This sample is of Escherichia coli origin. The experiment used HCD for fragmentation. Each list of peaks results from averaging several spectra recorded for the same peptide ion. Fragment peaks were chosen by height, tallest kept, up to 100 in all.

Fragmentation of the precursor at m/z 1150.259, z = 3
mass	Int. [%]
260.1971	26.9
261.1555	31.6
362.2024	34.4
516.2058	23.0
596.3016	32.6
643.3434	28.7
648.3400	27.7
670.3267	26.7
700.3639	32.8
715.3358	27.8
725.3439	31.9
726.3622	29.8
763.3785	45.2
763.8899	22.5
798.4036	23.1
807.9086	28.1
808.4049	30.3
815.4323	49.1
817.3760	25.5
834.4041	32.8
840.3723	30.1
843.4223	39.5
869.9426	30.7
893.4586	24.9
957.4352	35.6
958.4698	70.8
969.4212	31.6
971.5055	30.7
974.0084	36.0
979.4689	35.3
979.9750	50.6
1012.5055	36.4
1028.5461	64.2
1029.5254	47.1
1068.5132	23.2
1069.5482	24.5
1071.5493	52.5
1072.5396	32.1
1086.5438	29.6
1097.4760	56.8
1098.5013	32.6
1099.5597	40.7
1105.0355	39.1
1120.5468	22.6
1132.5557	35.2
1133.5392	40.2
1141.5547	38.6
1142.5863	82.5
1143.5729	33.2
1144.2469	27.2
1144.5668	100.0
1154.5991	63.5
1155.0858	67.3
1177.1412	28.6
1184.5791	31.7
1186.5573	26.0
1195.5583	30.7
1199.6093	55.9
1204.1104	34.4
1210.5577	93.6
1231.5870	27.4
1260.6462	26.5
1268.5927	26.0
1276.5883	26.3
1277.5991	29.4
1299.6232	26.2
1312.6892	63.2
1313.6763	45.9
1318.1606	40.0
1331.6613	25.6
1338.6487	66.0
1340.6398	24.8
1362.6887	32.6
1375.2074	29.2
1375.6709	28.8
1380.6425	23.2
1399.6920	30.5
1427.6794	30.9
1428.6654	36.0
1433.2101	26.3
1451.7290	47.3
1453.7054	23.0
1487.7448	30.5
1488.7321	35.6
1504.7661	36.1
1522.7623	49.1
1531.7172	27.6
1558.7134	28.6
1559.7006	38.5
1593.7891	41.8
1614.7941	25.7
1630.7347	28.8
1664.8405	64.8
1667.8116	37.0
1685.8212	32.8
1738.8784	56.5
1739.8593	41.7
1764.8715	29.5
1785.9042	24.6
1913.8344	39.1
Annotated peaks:
y(2)	261.1555
y(3)	362.2024
y(5)	596.3016
b(12)-NH3(2+)	648.3400
b(13)(2+)	700.3639
y(6)	725.3439
y(12)(2+)	726.3622
b(15)-H2O(2+)	763.3785
b(15)-NH3(2+)	763.8899
b(16)(2+)	807.9086
b(16)(2+)+i	808.4049
y(7)	840.3723
b(17)(2+)	843.4223
b(8)	958.4698
y(8)	969.4212
b(9)	1071.5493
b(9)+i	1072.5396
y(9)	1097.4760
b(10)	1142.5863
b(10)+i	1143.5729
precursor-H2O(3+)	1144.2469
precursor-NH3(3+)	1144.5668
b(11)	1199.6093
y(10)	1210.5577
b(12)	1312.6892
b(12)+i	1313.6763
y(11)	1338.6487
b(27)(2+)	1362.6887
y(12)	1451.7290
y(13)-H2O	1504.7661
y(13)	1522.7623
y(14)	1593.7891
b(16)	1614.7941
y(15)	1664.8405
b(17)-H2O	1667.8116
b(17)	1685.8212
Call: RLMEEEGILAGISSGAAVAAALKLQEDESFTNK [secure]
Cleavages seen: 21 of 32
Protein: Cysteine synthase A (cysK, P0ABK5)
Species: Escherichia coli